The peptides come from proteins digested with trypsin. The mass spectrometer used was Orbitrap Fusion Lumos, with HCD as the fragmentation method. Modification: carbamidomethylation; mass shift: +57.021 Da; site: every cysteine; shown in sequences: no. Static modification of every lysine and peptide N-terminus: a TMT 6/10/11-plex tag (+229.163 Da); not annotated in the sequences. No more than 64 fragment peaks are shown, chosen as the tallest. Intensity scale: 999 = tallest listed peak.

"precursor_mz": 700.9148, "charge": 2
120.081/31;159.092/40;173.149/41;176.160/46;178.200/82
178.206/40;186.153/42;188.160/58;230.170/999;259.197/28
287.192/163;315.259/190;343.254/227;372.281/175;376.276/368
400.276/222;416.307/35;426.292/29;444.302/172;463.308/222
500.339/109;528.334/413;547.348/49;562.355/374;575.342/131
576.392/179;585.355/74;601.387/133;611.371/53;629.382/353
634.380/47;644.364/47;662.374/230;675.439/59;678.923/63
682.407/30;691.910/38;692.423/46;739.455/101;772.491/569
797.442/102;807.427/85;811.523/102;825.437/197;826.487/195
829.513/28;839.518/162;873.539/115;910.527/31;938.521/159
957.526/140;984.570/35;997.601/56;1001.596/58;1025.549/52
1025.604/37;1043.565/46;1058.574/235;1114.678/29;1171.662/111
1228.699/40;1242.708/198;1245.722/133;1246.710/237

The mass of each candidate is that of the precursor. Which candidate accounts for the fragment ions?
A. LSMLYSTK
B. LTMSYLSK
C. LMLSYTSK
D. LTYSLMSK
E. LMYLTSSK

B, which is LTMSYLSK.

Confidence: near certain, 99%
Peak identities:
230.170 cleaved tag
315.259 a1
343.254 b1
376.276 y1
416.307 a2
426.292 b2-H2O
444.302 b2
463.308 y2
547.348 a3
575.342 b3
576.392 y3
634.380 a4
644.364 b4-H2O
662.374 b4
691.910 precursor-H2O^2
739.455 y4
797.442 a5
807.427 b5-H2O
825.437 b5
826.487 y5
910.527 a6
938.521 b6
957.526 y6
1025.549 b7
1058.574 y7